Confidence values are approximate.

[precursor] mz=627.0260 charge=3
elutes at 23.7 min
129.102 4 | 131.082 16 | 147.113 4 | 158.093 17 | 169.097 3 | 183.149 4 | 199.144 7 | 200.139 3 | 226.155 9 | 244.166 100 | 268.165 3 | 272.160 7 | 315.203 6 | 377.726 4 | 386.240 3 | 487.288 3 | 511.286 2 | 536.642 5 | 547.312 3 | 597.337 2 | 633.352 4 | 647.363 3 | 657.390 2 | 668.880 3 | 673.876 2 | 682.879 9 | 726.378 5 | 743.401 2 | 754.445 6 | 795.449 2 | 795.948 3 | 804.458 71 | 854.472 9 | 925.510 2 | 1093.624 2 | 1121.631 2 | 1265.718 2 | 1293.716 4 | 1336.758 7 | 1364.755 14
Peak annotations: 129.102 y1-H2O, 131.082 a1, 147.113 y1, 169.097 int(PA), 226.155 y2-H2O, 244.166 y2, 268.165 int(PAV), 272.160 b2, 315.203 y3, 377.726 y8++, 386.240 y4, 487.288 y5, 511.286 int(PAVTAA), 536.642 y15+++, 597.337 int(PITRE), 647.363 b11++, 657.390 y7, 726.378 int(PITREE), 754.445 y8, 795.449 y15-H2O++, 795.948 y15-NH3++, 804.458 y15++, 1265.718 a11, 1293.716 b11
Top hit: [Carbamidomethyl]-TIPITREEKPAVTAAPK
Chance of being right: 0.70
Not ruled out: other - 0.30
Precursor neutral mass: 1878.056 Da

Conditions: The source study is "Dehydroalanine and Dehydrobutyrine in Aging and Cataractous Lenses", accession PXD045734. Sample source (organism): Homo sapiens. The sample was digested using trypsin. Mass spectrometer Q Exactive, fragmentation HCD.